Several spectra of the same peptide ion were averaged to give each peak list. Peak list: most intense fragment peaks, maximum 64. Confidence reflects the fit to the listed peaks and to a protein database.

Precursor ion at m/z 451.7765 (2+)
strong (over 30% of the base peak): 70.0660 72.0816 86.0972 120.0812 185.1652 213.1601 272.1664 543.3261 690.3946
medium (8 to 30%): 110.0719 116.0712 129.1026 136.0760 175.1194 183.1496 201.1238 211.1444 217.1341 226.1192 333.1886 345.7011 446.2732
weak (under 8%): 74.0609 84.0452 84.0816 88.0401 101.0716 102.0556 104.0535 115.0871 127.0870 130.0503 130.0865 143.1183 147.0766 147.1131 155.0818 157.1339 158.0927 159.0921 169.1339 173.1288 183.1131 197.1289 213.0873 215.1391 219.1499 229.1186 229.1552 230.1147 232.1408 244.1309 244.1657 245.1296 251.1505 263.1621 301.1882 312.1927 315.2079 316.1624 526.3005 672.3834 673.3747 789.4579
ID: LVFPLTGR (confident, 99%)
Modified residues: none | Molecular formula: C43H71N11O10 | Intensity explained: 81% | Residues the ladder does not order: none
Ion assignments:
70.0660 imm. P
72.0816 imm. V
74.0609 imm. T
86.0972 imm. L/I
120.0812 imm. F
158.0927 y1-NH3
175.1194 y1
183.1496 int PL-CO
185.1652 a2
197.1289 int LT-H2O
211.1444 int PL
213.1601 b2
215.1391 int LT
217.1341 int FP-CO
232.1408 y2
245.1296 int FP
263.1621 y5-H2O^2+
272.1664 y5^2+
312.1927 int PLT
316.1624 y3-NH3
333.1886 y3
345.7011 y6^2+
446.2732 y4
526.3005 y5-NH3
543.3261 y5
672.3834 y6-H2O
673.3747 y6-NH3
690.3946 y6
789.4579 y7

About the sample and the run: The sample was obtained from Escherichia coli. The peptide ions were fragmented by HCD.